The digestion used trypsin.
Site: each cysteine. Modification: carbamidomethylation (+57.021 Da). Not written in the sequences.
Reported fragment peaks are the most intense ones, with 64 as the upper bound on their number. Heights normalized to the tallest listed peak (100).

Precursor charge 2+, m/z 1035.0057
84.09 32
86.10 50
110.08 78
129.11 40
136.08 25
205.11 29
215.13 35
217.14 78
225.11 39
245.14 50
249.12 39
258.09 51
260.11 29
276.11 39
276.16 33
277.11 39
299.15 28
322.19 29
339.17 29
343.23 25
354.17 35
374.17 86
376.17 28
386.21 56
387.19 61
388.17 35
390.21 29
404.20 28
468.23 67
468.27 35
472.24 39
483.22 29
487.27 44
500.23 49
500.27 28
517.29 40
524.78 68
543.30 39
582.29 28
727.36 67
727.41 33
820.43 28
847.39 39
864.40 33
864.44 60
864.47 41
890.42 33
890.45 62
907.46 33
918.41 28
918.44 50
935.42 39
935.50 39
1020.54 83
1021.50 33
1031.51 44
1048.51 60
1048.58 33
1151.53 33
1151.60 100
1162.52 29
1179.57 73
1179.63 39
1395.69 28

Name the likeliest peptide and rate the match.
DRVEVQHALMPFELQEK
Chance of being right: 99%

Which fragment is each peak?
[(276.16, "y2 +EK"), (404.20, "y3 +Q"), (517.29, "y4 +L"), (890.45, "y7 +PFE"), (1021.50, "y8 +M"), (500.23, "b4"), (727.36, "b6 +VQ"), (864.44, "b7 +H"), (935.50, "b8 +A"), (468.23, "b8++"), (1048.58, "b9 +L"), (524.78, "b9++"), (1179.57, "b10 +M"), (386.21, "y3-H2O"), (387.19, "y3-NH3"), (500.27, "y4-NH3"), (354.17, "b3-NH3"), (483.22, "b4-NH3"), (582.29, "b5-NH3"), (847.39, "b7-NH3"), (918.44, "b8-NH3"), (1031.51, "b9-NH3"), (1162.52, "b10-NH3"), (472.24, "a4"), (907.46, "a8"), (1020.54, "a9"), (1151.60, "a10"), (374.17, "internal PFE"), (376.17, "internal MPF"), (129.11, "imm R")]

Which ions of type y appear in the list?
y2, y3, y4, y7 and y8.

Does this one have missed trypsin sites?
1 found, after R2.

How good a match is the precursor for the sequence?
Error -21.4 ppm vs. calculated m/z 1035.0279.